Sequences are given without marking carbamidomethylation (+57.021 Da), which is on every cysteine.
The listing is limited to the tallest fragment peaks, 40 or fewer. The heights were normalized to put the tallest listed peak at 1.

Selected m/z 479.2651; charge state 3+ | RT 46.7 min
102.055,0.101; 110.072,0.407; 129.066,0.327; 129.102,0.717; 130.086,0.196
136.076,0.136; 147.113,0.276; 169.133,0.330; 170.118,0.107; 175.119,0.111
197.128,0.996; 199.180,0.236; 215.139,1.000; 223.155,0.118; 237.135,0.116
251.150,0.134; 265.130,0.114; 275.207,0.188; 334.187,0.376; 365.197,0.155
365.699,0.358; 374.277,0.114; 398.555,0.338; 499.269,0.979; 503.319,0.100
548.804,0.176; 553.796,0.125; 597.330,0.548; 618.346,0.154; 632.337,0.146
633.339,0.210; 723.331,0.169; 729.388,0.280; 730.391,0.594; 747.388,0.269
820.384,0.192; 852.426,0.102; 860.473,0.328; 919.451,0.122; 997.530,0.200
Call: EIPVHIEDEVKK
Confidence in the match: almost certain, 99%
Monoisotopic mass: 1434.7718 Da | Mass error: +1.1 ppm | Protein: Transcriptional regulator, AsnC Family (asnC, D8DZT6) | Position in protein: 147-158 | Taxon: Segatella baroniae | Observed mass: 1434.773 Da
Labelled peaks: 215.139 [a2+], 197.128 [internal PV], 499.269 [y8++], 129.102 [y1-H2O+], 597.330 [y10++], 110.072 [immonium H], 334.187 [internal PVH], 398.555 [y10+++], 169.133 [internal PV-CO], 860.473 [y7+], 147.113 [y1+], 747.388 [y6+], 997.530 [y8+], 130.086 [y1-NH3+], 275.207 [y2+], 548.804 [y9++], 618.346 [y5+], 251.150 [internal HI], 223.155 [internal HI-CO], 237.135 [internal VH], 374.277 [y3+], 102.055 [a1+], 503.319 [y4+]

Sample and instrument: Organism(s): Segatella baroniae B14. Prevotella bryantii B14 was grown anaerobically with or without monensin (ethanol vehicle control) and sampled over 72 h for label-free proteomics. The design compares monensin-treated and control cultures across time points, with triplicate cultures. The sample: strain: B14; material: cells; medium: M2-B. The proteins were cleaved with trypsin. Setup: Q Exactive HF, HCD.